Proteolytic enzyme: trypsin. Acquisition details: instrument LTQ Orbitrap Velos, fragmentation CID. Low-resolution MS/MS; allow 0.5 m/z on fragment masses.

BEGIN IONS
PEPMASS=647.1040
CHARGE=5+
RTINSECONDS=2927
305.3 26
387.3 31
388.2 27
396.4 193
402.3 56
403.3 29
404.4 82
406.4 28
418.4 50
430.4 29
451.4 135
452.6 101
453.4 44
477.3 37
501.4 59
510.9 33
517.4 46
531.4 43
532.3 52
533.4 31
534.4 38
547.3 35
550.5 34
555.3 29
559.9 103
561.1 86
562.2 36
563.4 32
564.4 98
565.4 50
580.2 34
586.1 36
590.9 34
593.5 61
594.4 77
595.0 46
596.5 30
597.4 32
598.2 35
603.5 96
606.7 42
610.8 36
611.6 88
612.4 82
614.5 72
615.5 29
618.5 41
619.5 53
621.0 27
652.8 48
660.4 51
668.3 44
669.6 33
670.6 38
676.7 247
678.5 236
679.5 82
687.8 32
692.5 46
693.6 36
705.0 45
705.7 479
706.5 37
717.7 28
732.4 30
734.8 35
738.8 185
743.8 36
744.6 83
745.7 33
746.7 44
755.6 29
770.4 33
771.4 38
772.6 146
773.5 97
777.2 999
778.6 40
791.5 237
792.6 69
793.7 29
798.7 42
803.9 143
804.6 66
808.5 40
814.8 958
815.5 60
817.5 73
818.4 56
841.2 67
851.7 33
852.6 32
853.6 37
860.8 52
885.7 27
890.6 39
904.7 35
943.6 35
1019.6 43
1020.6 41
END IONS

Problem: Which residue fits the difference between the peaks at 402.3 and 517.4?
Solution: It works out to 115.1, which fits aspartate (D) (residue mass 115.0).

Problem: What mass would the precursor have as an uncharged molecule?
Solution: 3230.484 Da = 5 × (m/z − 1.00728).

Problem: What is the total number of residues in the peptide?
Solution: The peptide has 26 residues.

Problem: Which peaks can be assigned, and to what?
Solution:
- y3 +RAR, 402.3
- y4 +D, 517.4
- y9++, 611.6
- y17+++, 676.7
- y18+++ +S, 705.7
- y19+++ +V, 738.8
- y21+++ +ID, 814.8
- b1 +[iTRAQ8plex]-T, 406.4
- b2 +A, 477.3
- b3 +S, 564.4
- b4 +N, 678.5
- b5 +I, 791.5
- b5++, 396.4
- b6 +I, 904.7
- b7 +D, 1019.6
- b8++ +V, 559.9
- b9++ +S, 603.5
- b4 isotope, 679.5
- b5 isotope, 792.6

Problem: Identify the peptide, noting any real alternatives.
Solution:
#1 [iTRAQ8plex]-TASNIIDVSAADSQGM[Oxidation]EQHEYM[Oxidation]DRAR 98%

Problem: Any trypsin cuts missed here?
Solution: 1; cleavage was missed after R24.

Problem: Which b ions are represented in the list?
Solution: b1, b2, b3, b4, b5, b6, b7, b8 and b9.

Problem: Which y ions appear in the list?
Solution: y3, y4, y9, y17, y18, y19 and y21.